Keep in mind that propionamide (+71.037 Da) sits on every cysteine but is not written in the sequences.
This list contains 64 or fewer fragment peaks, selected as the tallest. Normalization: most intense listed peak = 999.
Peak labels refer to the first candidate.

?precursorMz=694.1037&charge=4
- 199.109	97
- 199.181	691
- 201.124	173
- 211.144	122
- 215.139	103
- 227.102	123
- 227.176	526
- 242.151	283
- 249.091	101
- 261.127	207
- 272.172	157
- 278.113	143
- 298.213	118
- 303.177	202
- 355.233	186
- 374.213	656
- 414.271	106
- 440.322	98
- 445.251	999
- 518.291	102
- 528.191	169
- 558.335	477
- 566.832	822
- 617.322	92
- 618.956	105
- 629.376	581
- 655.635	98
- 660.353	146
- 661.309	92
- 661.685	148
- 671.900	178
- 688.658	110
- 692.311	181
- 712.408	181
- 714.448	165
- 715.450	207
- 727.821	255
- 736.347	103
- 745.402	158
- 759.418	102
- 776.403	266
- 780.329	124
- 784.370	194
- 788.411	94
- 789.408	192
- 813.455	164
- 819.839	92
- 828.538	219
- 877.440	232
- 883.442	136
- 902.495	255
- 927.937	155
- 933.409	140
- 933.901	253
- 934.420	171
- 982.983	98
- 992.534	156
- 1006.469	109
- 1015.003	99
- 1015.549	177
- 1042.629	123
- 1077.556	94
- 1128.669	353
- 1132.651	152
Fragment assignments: 303.177 (y3 +GAR), 374.213 (y4 +A), 445.251 (y5 +A), 558.335 (y6 +L), 629.376 (y7 +A), 776.403 (y8 +M(ox)), 877.440 (y9 +T), 1077.556 (y11 +SL), 1015.003 (y20++), 227.176 (b2 +IL), 298.213 (b3 +A), 355.233 (b4 +G), 712.408 (y8-CH4SO), 813.455 (y9-CH4SO), 660.353 (y13-H2O++), 1006.469 (y20-NH3++), 883.442 (b17-H2O++), 199.181 (a2), 201.124 (internal SL), 215.139 (internal LT), 242.151 (internal LAG), 249.091 (internal TM(ox)), 278.113 (internal YN)
Peptide: ILAGLYNPGDGHIDPYSLTM(ox)ALAAGAR (confidence 90%)
Modified residues: oxidation on M20 | Calculated monoisotopic mass: 2772.3905 Da | Matched intensity: 49% | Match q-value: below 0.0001 | From protein: Dimethylglycine dehydrogenase (DMGDH, F1MDJ6) | Species: Bos taurus | Precursor neutral mass: 2772.386 Da | Order not fixed by the main ion series: L5-N7, P8-Y16, S17-L18, G25-R27

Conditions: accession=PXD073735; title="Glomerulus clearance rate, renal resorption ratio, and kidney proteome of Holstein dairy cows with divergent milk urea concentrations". organism=Bos taurus. The sample: strain: German Holstein; material: kidney cortex and medulla; medium: total mixed ration, 15% crude protein. Digestion enzyme: trypsin. These spectra were measured on Q Exactive HF.